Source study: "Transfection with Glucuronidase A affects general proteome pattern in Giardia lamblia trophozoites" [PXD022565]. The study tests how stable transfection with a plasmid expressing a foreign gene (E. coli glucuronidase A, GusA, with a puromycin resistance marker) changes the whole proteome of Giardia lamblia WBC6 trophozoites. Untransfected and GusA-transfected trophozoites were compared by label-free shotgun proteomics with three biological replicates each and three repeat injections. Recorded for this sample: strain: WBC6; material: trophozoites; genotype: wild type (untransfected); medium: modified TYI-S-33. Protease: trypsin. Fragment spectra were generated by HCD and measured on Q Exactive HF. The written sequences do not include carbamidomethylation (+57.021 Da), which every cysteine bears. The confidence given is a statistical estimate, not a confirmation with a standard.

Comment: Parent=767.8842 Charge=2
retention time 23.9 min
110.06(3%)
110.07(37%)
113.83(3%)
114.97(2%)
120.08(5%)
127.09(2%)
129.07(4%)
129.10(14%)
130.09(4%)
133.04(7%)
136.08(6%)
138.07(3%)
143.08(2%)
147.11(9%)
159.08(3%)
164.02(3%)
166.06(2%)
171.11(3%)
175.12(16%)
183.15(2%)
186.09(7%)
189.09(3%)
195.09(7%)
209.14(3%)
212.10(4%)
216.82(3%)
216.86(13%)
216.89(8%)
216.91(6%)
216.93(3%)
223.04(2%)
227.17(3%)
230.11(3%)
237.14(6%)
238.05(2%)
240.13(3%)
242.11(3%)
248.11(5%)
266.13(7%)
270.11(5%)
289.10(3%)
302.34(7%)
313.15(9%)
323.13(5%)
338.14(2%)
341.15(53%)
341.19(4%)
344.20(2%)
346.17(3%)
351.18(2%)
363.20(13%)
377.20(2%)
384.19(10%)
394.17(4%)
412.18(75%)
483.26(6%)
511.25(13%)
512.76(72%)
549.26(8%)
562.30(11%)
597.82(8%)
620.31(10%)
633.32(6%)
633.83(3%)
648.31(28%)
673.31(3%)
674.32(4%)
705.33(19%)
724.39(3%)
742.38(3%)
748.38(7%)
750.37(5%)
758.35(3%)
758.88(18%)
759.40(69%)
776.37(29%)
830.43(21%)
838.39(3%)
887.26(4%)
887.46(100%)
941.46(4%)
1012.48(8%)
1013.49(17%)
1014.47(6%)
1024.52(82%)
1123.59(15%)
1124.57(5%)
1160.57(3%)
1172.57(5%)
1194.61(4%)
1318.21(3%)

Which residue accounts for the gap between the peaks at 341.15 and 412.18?
The two peaks differ by 71.03; this matches alanine (A), residue mass 71.04.

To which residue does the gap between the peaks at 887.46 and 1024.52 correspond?
The gap equals 137.06 and corresponds to histidine (H), which has a residue mass of 137.06.

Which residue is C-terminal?
R (arginine).

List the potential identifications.
(pyro)-QGTAAVHGAPLGESTR
How sure: 0.99

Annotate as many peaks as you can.
110.07: H immonium; 129.07: int(GA); 143.08: int(AA); 159.08: int(GT); 171.11: int(AV); 175.12: y1; 189.09: int(ST); 195.09: int(HG); 209.14: int(VH-CO); 212.10: int(GTA-H2O); 230.11: int(GTA); 237.14: int(VH); 242.11: a3; 266.13: int(HGA); 270.11: b3; 313.15: a4; 323.13: b4-H2O; 341.15: b4; 346.17: y3-NH3; 363.20: y3; 384.19: a5; 394.17: b5-H2O; 412.18: b5; 483.26: a6; 511.25: b6; 512.76: y10++; 549.26: y5; 562.30: y11++; 597.82: y12++; 620.31: a7; 648.31: b7; 705.33: b8; 742.38: y7-NH3; 748.38: a9; 758.35: b9-H2O; 758.88: p-H2O++; 759.40: y7; 776.37: b9; 830.43: y8; 887.46: y9; 1024.52: y10; 1123.59: y11; 1172.57: b13; 1194.61: y12